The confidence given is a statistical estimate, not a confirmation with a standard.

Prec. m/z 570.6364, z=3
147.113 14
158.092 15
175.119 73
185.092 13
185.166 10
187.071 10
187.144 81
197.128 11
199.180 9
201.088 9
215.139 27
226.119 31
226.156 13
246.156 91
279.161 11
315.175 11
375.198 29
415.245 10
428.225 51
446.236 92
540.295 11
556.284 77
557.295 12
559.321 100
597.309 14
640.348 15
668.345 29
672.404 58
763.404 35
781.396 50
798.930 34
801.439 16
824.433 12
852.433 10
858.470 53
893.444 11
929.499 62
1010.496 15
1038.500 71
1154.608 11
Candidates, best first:
1. (ac)-AASRQPQAGELLAEAR, 0.99
PTMs: acetylation on the N-terminus
Elemental formula: C71H120N24O25
Precursor mass error: +1.0 ppm
Share of listed intensity explained: 81%
Bond coverage: 13 of 15
Taxon: Equus caballus
Order not fixed by the main ion series: S3-R4, P6-Q7
Annotation: y1 at 175.119, y2 at 246.156, y3 at 375.198, y4 at 446.236, y5 at 559.321, y6 at 672.404, y7 at 801.439, y8 at 858.470, y9 at 929.499, y11 at 1154.608, y14(2+) at 763.404, y15(2+) at 798.930, b2 at 185.092, b4 at 428.225, b5 at 556.284, b7 at 781.396, b8 at 852.433, b10 at 1038.500, b13(2+) at 668.345, y1-17 at 158.092, a8 at 824.433, a10 at 1010.496, internal-GE at 187.071, internal-AE at 201.088, internal-QP at 226.119, internal-ASR at 315.175

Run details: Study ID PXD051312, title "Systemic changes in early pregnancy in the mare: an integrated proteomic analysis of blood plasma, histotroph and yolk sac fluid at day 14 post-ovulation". Taxonomy: Equus caballus. Proteolysis: trypsin. The fragmentation method was HCD.